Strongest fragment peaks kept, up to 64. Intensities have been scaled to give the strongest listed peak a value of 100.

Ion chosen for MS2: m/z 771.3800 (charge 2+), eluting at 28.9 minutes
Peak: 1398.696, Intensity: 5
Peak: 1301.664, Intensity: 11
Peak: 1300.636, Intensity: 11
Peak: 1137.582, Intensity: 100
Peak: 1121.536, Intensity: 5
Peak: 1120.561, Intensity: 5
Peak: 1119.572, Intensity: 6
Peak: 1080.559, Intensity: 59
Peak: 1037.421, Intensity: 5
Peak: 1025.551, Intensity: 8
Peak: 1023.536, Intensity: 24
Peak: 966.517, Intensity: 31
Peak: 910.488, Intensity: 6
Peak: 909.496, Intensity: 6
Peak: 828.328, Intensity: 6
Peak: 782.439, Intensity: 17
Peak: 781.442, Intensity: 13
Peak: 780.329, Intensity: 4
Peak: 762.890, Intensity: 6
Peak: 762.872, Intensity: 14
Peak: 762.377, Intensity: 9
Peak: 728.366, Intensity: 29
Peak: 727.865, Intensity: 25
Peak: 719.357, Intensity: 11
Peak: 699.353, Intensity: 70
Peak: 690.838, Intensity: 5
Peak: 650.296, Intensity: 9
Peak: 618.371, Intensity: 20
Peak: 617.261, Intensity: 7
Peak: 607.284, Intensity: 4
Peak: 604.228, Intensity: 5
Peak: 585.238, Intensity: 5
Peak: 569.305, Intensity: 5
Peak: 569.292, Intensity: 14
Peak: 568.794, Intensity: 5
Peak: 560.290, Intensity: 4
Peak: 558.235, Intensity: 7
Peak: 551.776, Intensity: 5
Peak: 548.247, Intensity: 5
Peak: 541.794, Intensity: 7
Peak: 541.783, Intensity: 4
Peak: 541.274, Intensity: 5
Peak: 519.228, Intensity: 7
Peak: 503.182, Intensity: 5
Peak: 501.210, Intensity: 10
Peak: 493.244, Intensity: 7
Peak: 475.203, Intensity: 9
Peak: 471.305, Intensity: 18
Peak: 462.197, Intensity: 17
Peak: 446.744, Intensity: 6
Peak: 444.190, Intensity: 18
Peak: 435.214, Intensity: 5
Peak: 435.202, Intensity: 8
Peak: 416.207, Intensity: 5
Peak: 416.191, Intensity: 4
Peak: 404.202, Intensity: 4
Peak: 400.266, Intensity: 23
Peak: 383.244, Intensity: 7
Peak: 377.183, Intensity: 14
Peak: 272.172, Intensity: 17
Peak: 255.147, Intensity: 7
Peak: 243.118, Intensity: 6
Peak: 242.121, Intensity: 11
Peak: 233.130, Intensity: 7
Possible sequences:
1. SGPYGGGGQYFAKPR | 0.99
Modifications: none | Error: +2.1 ppm | Explained intensity: 72% | Bonds covered: 13 of 14 | Organism: Homo sapiens | Observed mass: 1540.745 Da | Specificity: one end was not made by the enzyme
Assignments:
  272.172 y2
  400.266 y3
  471.305 y4
  618.371 y5
  781.442 y6
  909.496 y7
  966.517 y8
  1023.536 y9
  1080.559 y10
  1137.582 y11
  569.292 y11^2
  1300.636 y12
  699.353 y13^2
  727.865 y14^2
  462.197 b5
  519.228 b6
  255.147 y2-17
  383.244 y3-17
  446.744 y7-17^2
  1120.561 y11-17
  690.838 y13-17^2
  719.357 y14-17^2
  444.190 b5-18
  501.210 b6-18
  558.235 b7-18
  762.377 prec-18^2
  762.872 prec-17^2
  728.366 y14^2 M+1

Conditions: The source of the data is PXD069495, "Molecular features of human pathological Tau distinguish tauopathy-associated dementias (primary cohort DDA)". The sample comes from Homo sapiens. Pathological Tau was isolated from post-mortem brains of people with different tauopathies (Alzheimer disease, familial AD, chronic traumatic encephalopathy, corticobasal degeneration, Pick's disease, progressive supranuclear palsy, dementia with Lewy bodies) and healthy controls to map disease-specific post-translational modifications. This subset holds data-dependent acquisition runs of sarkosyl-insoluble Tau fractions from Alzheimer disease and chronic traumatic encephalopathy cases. The sample: material: cerebral cortex; clinical group: Alzheimer disease; extract: sarkosyl-insoluble fraction. enzyme=trypsin. Which instrument? timsTOF Pro.